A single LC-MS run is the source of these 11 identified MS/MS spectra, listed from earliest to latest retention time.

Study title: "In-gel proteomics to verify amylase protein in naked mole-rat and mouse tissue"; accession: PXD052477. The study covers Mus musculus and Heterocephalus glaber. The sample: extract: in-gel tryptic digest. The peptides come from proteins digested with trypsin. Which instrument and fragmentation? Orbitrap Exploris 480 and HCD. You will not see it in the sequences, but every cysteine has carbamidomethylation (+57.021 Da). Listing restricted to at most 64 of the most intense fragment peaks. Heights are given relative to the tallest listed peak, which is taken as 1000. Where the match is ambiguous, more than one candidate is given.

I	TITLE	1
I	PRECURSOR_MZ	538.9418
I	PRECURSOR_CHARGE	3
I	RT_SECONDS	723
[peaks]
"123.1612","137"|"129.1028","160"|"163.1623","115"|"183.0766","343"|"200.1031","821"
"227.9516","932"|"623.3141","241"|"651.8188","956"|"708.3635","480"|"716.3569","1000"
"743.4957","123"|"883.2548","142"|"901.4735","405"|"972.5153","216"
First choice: AQIGGSEAGKPEQSGAK - 0.90
Chemical formula: C66H111N21O26
Interpreted peaks:
ion	m/z
y7	716.3569
y9	901.4735
y10	972.5153
y13²⁺	623.3141
y14²⁺	651.8188
y15²⁺	708.3635
b2	200.1031
y1-H2O	129.1028
b2-NH3	183.0766

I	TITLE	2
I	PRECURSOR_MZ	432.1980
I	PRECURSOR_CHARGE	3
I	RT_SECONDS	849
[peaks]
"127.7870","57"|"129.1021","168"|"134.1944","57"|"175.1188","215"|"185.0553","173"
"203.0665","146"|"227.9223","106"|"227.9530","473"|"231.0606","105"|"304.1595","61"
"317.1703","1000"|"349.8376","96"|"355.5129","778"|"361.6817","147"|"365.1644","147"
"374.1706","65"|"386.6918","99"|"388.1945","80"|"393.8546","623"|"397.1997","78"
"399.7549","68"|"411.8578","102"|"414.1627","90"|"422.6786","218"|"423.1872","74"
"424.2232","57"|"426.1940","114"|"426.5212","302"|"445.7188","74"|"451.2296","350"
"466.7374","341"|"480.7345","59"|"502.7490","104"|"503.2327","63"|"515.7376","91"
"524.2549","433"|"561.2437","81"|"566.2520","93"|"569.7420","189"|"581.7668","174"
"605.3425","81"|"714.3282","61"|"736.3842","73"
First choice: DDDARRDFER - 0.98
Chemical formula: C51H79N19O21
Interpreted peaks:
ion	m/z
y1	175.1188
y2	304.1595
y3	451.2296
y4	566.2520
y5²⁺	361.6817
y7³⁺	317.1703
y8³⁺	355.5129
y9³⁺	393.8546
b2	231.0606
b6²⁺	365.1644
b7²⁺	422.6786
y7-NH3²⁺	466.7374
y8-NH3²⁺	524.2549
y9-NH3²⁺	581.7668
b7-NH3²⁺	414.1627
a2	203.0665
parent-H2O³⁺	426.1940
parent-NH3³⁺	426.5212

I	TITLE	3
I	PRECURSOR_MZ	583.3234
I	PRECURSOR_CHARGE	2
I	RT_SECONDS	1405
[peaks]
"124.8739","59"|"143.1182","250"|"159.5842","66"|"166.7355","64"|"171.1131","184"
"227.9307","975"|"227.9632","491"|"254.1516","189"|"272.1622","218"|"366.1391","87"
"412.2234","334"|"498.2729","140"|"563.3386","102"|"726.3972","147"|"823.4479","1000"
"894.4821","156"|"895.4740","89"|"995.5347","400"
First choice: AVTAPYKYPR - 0.99
Chemical formula: C55H84N14O14
Interpreted peaks:
ion	m/z
y4	563.3386
y5	726.3972
y6	823.4479
y6²⁺	412.2234
y8	995.5347
y8²⁺	498.2729
b2	171.1131
b3	272.1622
b8	894.4821
b3-H2O	254.1516
a2	143.1182

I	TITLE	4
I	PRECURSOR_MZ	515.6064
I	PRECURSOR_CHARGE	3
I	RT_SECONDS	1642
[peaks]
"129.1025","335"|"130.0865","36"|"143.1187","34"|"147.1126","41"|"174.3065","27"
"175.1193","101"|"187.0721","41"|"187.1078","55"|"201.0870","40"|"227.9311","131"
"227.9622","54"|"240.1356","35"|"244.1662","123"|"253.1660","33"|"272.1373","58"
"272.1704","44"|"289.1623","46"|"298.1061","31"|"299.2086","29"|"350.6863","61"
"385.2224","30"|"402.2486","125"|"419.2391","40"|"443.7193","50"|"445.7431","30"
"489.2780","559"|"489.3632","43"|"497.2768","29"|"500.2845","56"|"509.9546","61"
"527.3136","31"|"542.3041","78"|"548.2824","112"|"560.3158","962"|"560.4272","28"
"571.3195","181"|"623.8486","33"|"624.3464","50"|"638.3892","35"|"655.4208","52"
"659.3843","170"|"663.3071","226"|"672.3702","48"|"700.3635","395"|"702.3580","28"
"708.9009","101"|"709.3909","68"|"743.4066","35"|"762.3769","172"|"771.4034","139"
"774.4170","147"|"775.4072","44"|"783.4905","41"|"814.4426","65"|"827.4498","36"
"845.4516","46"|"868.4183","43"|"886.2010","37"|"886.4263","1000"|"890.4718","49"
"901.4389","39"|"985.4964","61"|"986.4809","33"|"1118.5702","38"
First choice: LRETAEADVASLNR - 0.99
Chemical formula: C63H109N21O24
Interpreted peaks:
ion	m/z
y1	175.1193
y2	289.1623
y3	402.2486
y4	489.2780
y5	560.3158
y6	659.3843
y7	774.4170
y8	845.4516
b4	500.2845
b5	571.3195
b6	700.3635
b6²⁺	350.6863
b7	771.4034
b8	886.4263
b8²⁺	443.7193
b9	985.4964
y2-NH3	272.1373
y3-NH3	385.2224
y5-H2O	542.3041
b2-NH3	253.1660
b8-H2O	868.4183
a6	672.3702
a7	743.4066
AD internal	187.0721
AE internal	201.0870

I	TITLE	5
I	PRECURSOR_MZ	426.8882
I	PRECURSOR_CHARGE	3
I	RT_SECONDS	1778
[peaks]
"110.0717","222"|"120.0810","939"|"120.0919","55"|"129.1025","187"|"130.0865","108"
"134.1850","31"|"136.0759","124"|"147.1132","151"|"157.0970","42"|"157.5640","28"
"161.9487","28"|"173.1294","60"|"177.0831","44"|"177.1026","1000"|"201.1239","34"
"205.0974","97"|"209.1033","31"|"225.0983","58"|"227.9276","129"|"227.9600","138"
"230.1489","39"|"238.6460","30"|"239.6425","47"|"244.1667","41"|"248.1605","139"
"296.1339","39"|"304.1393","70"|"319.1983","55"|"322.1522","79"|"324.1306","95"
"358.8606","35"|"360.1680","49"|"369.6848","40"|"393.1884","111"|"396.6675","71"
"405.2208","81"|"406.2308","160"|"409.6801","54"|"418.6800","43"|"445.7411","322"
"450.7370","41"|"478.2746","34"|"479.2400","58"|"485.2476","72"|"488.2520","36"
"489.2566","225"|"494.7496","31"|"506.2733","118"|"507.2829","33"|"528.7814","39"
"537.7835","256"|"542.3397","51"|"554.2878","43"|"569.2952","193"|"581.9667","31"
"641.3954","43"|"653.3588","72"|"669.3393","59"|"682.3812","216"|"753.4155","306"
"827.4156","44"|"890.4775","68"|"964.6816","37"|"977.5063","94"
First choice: GFPSHALYSATK - 0.99
Chemical formula: C59H87N15O17
Interpreted peaks:
ion	m/z
y1	147.1132
y2	248.1605
y3	319.1983
y4	406.2308
y5	569.2952
y6	682.3812
y7	753.4155
y8	890.4775
y8²⁺	445.7411
y9	977.5063
y9²⁺	489.2566
y10²⁺	537.7835
y10³⁺	358.8606
b2	205.0974
y1-H2O	129.1025
y1-NH3	130.0865
y2-H2O	230.1489
y10-H2O²⁺	528.7814
a2	177.1026
HA internal	209.1033
SH internal	225.0983
SHA internal	296.1339
PSH-H2O internal	304.1393
PSH internal	322.1522
PSHA internal	393.1884
PSHAL internal	506.2733
PSHALY internal	669.3393
imm H	110.0717
imm F	120.0810
imm Y	136.0759

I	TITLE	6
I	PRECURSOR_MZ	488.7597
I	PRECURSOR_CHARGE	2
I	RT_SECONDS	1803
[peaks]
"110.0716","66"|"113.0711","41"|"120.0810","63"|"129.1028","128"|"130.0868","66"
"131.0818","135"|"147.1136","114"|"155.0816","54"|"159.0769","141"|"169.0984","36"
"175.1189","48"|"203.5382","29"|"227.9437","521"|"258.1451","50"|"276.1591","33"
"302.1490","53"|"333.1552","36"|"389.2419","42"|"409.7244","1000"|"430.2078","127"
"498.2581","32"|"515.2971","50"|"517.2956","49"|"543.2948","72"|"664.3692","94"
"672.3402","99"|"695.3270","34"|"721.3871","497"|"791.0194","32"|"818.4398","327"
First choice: ASPGFQLEK - 0.99
Chemical formula: C44H69N11O14
Interpreted peaks:
ion	m/z
y1	147.1136
y2	276.1591
y3	389.2419
y4	517.2956
y5	664.3692
y6	721.3871
y7	818.4398
y7²⁺	409.7244
b2	159.0769
y1-H2O	129.1028
y1-NH3	130.0868
y2-H2O	258.1451
a2	131.0818
PG internal	155.0816
PGF internal	302.1490
GFQ internal	333.1552
PGFQ internal	430.2078
PGFQL internal	543.2948
PGFQLE internal	672.3402
imm F	120.0810

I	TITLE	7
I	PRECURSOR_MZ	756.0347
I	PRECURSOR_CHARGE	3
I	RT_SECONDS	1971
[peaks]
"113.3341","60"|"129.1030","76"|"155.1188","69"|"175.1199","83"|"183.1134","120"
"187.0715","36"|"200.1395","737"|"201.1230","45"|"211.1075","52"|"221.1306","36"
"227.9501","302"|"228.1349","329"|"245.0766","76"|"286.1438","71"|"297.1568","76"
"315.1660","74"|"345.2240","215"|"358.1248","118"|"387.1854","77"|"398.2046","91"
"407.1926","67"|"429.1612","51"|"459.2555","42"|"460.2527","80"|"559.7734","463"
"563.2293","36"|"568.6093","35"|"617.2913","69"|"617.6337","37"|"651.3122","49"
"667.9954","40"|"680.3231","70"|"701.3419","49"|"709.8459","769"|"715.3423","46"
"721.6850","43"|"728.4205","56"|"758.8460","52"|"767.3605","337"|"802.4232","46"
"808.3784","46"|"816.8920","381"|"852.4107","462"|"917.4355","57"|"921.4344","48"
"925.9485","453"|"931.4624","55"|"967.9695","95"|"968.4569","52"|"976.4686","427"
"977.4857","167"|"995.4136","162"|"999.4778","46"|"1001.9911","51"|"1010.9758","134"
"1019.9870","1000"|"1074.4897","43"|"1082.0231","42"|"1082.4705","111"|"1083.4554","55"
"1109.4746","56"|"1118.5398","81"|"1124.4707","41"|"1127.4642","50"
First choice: NLSTFAVDGKDCRVNEDVAR - 0.99
Chemical formula: C93H152N30O34S
Interpreted peaks:
ion	m/z
y1	175.1199
y3	345.2240
y4	460.2527
y9	1118.5398
y9²⁺	559.7734
y10²⁺	617.2913
y12²⁺	709.8459
y13²⁺	767.3605
y14²⁺	816.8920
y15²⁺	852.4107
y16²⁺	925.9485
y17²⁺	976.4686
y17³⁺	651.3122
y18²⁺	1019.9870
y18³⁺	680.3231
b2	228.1349
b3	315.1660
b18²⁺	1010.9758
y5-H2O²⁺	286.1438
y13-NH3²⁺	758.8460
y14-NH3²⁺	808.3784
y16-NH3²⁺	917.4355
b2-NH3	211.1075
b3-H2O	297.1568
b4-H2O	398.2046
a2	200.1395
LS-H2O internal	183.1134
LS internal	201.1230
ED internal	245.0766
STFA internal	407.1926

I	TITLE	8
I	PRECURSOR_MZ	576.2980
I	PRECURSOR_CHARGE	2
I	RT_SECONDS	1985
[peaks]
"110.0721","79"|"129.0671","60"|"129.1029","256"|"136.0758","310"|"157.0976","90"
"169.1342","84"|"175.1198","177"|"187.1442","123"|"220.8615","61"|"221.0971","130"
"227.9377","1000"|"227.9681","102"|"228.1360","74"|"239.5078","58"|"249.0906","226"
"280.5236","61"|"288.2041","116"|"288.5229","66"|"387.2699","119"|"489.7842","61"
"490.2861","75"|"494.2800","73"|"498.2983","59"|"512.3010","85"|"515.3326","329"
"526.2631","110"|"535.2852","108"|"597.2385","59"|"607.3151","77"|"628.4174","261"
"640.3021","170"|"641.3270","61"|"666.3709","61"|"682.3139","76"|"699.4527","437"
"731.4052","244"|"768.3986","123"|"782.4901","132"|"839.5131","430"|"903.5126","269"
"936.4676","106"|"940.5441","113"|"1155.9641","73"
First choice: M(ox)TGM(ox)ALQVLR - 0.99
Chemical formula: C47H86N14O15S2
Interpreted peaks:
ion	m/z
y1	175.1198
y2	288.2041
y3	387.2699
y4	515.3326
y5	628.4174
y6	699.4527
y8	903.5126
b2	249.0906
y7-CH4SO	782.4901
y8-CH4SO	839.5131
a2	221.0971

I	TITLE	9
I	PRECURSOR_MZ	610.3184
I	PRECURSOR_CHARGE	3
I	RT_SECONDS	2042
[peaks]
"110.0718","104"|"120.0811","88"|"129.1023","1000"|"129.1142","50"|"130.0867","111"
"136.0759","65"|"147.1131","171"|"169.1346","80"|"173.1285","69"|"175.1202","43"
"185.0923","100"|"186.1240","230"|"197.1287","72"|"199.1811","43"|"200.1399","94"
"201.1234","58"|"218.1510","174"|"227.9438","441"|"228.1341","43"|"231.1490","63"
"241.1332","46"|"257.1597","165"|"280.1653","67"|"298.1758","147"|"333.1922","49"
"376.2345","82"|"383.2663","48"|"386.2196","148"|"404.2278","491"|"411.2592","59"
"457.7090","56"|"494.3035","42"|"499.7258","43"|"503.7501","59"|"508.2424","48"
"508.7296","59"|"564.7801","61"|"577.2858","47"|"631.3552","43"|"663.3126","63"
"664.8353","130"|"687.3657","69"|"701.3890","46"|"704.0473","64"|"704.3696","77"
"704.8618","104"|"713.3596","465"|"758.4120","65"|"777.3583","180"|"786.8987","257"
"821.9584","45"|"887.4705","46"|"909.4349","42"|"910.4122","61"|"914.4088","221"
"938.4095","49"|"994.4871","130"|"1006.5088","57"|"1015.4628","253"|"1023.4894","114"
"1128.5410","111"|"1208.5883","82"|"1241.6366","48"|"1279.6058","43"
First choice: AGKFPSLLTHNENMAAK - 0.99
Chemical formula: C80H129N23O24S
Interpreted peaks:
ion	m/z
y1	147.1131
y2	218.1510
y6	663.3126
y7	777.3583
y8	914.4088
y8²⁺	457.7090
y9	1015.4628
y9²⁺	508.2424
y10	1128.5410
y10²⁺	564.7801
y11	1241.6366
y12²⁺	664.8353
y13²⁺	713.3596
y14²⁺	786.8987
b3	257.1597
b4	404.2278
b7	701.3890
y1-H2O	129.1023
y1-NH3	130.0867
y2-H2O	200.1399
y2-NH3	201.1234
y9-NH3²⁺	499.7258
y13-H2O²⁺	704.3696
y13-NH3²⁺	704.8618
b3-H2O²⁺	120.0811
b4-H2O	386.2196
a4	376.2345
PS internal	185.0923
GK internal	186.1240
PSL-H2O internal	280.1653
PSL internal	298.1758
GKF internal	333.1922
PSLL internal	411.2592
imm H	110.0718

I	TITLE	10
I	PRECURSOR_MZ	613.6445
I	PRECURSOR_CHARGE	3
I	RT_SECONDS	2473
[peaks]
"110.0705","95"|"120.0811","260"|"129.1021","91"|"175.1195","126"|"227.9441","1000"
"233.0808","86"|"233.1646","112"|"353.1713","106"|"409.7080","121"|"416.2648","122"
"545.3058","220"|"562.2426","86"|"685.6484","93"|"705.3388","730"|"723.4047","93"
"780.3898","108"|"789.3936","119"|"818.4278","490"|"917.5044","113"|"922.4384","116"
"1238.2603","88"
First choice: TKMPYTEAVICEIQR - 0.90
Chemical formula: C79H131N21O25S2
Interpreted peaks:
ion	m/z
y1	175.1195
y3	416.2648
y4	545.3058
y5	705.3388
y5²⁺	353.1713
y6	818.4278
y6²⁺	409.7080
y7	917.5044
b8	922.4384

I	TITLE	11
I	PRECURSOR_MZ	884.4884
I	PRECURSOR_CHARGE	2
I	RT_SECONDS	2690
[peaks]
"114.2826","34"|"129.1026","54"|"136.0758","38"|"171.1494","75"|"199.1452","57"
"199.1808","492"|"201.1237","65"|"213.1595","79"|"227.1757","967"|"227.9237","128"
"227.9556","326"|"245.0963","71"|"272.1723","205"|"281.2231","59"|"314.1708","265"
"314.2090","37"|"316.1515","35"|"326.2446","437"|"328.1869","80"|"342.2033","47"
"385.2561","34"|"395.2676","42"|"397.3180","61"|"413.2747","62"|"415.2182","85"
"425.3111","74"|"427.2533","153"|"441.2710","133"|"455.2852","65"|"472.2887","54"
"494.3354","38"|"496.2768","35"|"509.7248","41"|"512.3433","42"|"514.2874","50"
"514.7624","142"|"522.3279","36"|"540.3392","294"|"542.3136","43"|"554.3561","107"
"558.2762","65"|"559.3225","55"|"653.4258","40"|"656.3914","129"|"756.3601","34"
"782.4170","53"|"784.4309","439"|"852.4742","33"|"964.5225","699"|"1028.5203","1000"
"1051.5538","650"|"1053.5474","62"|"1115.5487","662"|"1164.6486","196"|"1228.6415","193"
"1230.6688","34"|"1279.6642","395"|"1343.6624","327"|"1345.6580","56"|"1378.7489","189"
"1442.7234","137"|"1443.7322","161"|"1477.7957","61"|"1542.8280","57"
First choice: LIVVDISPM(ox)PQSSLPR - 0.99
Chemical formula: C78H134N20O24S
Interpreted peaks:
ion	m/z
y2	272.1723
y3	385.2561
y4	472.2887
y5	559.3225
y7	784.4309
y9	1028.5203
y9²⁺	514.7624
y10	1115.5487
y10²⁺	558.2762
y11	1228.6415
y12	1343.6624
y13	1442.7234
b2	227.1757
b3	326.2446
b4	425.3111
b5	540.3392
b6	653.4258
y9-CH4SO	964.5225
y10-CH4SO	1051.5538
y14-CH4SO	1477.7957
b5-H2O	522.3279
b12-NH3	1279.6642
a2	199.1808
a4	397.3180
a5	512.3433
VV-CO internal	171.1494
VV internal	199.1452
IS internal	201.1237
IV internal	213.1595
PM(ox) internal	245.0963
VVD internal	314.1708
DIS internal	316.1515
VDI internal	328.1869
VDIS internal	415.2182
IVVD internal	427.2533
y13 13C	1443.7322